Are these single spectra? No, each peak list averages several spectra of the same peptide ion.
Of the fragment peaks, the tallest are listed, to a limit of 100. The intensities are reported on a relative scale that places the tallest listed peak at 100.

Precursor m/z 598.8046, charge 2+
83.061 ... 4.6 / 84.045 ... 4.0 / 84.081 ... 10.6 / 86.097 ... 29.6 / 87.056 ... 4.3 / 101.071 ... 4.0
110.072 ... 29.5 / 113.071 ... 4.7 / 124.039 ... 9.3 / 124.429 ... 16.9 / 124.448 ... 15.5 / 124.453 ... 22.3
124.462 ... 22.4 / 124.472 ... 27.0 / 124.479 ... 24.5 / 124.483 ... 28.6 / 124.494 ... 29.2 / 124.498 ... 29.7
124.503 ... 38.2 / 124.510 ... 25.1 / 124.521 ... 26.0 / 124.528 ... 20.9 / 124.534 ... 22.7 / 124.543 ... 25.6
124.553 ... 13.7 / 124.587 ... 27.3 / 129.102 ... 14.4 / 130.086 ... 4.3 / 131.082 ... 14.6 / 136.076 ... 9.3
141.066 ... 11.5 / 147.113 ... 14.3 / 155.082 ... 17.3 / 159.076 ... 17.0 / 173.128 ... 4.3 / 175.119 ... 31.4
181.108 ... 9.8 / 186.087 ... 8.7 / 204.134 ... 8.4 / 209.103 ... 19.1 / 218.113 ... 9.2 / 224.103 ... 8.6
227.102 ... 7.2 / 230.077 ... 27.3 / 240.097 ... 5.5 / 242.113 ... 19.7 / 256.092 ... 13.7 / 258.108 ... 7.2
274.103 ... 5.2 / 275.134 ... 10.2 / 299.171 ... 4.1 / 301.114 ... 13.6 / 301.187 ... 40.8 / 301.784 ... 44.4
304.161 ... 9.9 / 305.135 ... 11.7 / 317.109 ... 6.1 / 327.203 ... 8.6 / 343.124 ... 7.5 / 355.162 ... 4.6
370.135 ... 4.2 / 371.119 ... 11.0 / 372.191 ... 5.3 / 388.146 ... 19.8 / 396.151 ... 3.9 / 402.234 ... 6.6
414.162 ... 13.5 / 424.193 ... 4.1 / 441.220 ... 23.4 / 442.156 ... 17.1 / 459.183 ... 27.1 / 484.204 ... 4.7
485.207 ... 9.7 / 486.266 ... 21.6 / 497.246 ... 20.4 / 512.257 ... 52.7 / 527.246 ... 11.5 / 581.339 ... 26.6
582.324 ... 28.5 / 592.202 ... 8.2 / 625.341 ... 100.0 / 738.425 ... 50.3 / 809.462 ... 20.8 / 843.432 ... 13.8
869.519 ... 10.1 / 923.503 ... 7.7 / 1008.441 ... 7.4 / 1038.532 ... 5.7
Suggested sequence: ASDNAILAHER (confidence 99%)
Mods: none | Molecular formula: C49H81N17O18 | Calculated mass: 1195.5945 Da | Bond coverage: 9 of 10 | From protein: Asparagine synthetase B [glutamine-hydrolyzing] (asnB, P22106) | Location: 40-50 | Protein's organism: Escherichia coli
Peak labels: imm. E-H2O at 84.05 | imm. L/I at 86.10 | imm. N at 87.06 | imm. H at 110.07 | a2 at 131.08 | b2-H2O at 141.07 | b2 at 159.08 | y1 at 175.12 | b3-H2O at 256.09 | b3 at 274.10 | internal NAI at 299.17 | internal DNA at 301.11 | y2 at 304.16 | internal SDN at 317.11 | b4-H2O at 370.14 | b4-NH3 at 371.12 | b4 at 388.15 | y3-NH3 at 424.19 | y3 at 441.22 | b5-NH3 at 442.16 | b5 at 459.18 | y4 at 512.26 | y5 at 625.34 | y6 at 738.43 | y7 at 809.46 | y8 at 923.50 | y9 at 1038.53

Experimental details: The sample was prepared from Escherichia coli. Method used for fragmentation: HCD.